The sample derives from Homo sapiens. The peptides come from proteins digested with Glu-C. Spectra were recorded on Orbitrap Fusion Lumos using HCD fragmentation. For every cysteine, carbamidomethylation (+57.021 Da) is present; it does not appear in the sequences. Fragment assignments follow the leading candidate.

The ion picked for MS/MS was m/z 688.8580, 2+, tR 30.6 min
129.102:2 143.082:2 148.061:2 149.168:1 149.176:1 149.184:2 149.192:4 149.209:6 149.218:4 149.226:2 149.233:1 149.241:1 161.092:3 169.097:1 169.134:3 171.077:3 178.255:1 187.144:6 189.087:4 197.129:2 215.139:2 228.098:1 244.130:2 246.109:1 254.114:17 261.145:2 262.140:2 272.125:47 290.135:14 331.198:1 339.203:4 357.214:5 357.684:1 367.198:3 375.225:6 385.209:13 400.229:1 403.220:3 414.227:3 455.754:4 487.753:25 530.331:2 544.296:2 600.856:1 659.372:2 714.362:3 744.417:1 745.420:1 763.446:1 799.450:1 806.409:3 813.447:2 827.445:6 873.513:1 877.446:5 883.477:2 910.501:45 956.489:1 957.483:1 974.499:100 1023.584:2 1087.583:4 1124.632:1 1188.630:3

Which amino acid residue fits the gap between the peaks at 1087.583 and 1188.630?
The distance between the peaks is 101.047, which fits the residue mass of threonine (T), 101.048.

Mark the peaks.
| m/z | ion |
|---|---|
| 974.499 | y8 |
| 272.125 | b3-H2O |
| 910.501 | y8-CH4SO |
| 487.753 | y8^2 |
| 290.135 | b3 |
| 385.209 | b4-H2O |
| 187.144 | int(TI-CO) |
| 375.225 | a4 |
| 877.446 | y7 |
| 189.087 | b2 |
| 1087.583 | y9 |
| 455.754 | y8-CH4SO^2 |
| 171.077 | b2-H2O |
| 806.409 | y6 |
| 1188.630 | y10 |
| 403.220 | b4 |
| 161.092 | a2 |
| 714.362 | int(PAM[+15.9949]ERL) |
| 148.061 | y1 |
| 659.372 | y5 |
| 197.129 | int(TI-H2O) |
| 215.139 | int(TI) |
| 544.296 | y9^2 |
| 262.140 | a3 |
| 1023.584 | y9-CH4SO |
| 261.145 | y2 |
| 813.447 | y7-CH4SO |
| 530.331 | y4 |
| 169.097 | int(PA) |
| 956.489 | y8-H2O |
| 1124.632 | y10-CH4SO |

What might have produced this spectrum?
TSTIPAM[+15.9949]ERLIE
Conf.: secure, 99%
Alternative assignments: none found

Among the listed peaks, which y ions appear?
y1, y2, y4, y5, y6, y7, y8, y9 and y10.

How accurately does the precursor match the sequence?
Using the theoretical m/z of 688.8581, one obtains an error of -0.2 ppm.